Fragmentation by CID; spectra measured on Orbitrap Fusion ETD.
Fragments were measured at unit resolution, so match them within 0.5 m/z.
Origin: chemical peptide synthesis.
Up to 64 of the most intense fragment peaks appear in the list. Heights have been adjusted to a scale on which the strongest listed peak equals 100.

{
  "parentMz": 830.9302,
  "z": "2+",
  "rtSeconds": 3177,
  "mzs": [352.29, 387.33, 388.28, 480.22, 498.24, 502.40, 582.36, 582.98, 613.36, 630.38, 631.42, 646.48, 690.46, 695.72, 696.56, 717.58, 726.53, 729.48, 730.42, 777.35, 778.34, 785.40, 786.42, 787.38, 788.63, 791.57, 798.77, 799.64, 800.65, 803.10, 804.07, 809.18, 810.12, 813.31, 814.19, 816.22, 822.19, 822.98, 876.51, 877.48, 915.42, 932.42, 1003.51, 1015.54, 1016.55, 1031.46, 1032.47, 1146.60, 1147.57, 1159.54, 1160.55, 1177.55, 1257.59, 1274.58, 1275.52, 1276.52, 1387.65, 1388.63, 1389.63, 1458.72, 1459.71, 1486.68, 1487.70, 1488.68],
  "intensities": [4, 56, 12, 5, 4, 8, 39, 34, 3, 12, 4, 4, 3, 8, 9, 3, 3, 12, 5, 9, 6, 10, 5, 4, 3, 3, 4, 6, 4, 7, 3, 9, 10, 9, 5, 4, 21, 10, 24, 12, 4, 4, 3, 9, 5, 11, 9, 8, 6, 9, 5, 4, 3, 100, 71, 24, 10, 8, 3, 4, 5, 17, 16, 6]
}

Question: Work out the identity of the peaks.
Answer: 1274.58: b11, 1275.52: b11 isotope, 387.33: y3, 582.36: y9²⁺, 876.51: y7, 822.19: precursor-H2O²⁺, 1486.68: b13, 1487.70: b13 isotope, 729.48: y6, 388.28: y3 isotope, 630.38: y5, 877.48: y7 isotope, 1031.46: b9, 1387.65: b12, 785.40: b7, 1015.54: y8-NH3, 1159.54: b10, 1032.47: b9 isotope, 1388.63: b12 isotope, 502.40: y4, 1146.60: y9-NH3, 1147.57: y9-NH3 isotope, 1160.55: b10 isotope, 1016.55: y8-NH3 isotope, 730.42: y6 isotope, 786.42: b7 isotope, 480.22: b5-H2O, 932.42: b8, 631.42: y5 isotope, 352.29: b4-NH3, 915.42: b8-NH3, 1458.72: a13, 498.24: b5, 613.36: y5-NH3, 690.46: y11²⁺, 1257.59: b11-NH3, 1003.51: a9

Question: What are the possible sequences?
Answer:
* [-17.0265]-QVASEMRFVQDLVR (99%)

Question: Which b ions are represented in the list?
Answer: b5, b7, b8, b9, b10, b11, b12 and b13.

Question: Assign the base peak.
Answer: m/z 1274.58: b11, the first 11 residues (QVASEMRFVQD), charge 1+.

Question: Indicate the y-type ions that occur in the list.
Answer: y3, y4, y5, y6, y7, y9 and y11.

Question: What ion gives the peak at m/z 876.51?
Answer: The signal at m/z 876.51 is annotated y7: the last 7 residues (FVQDLVR), charge 1+.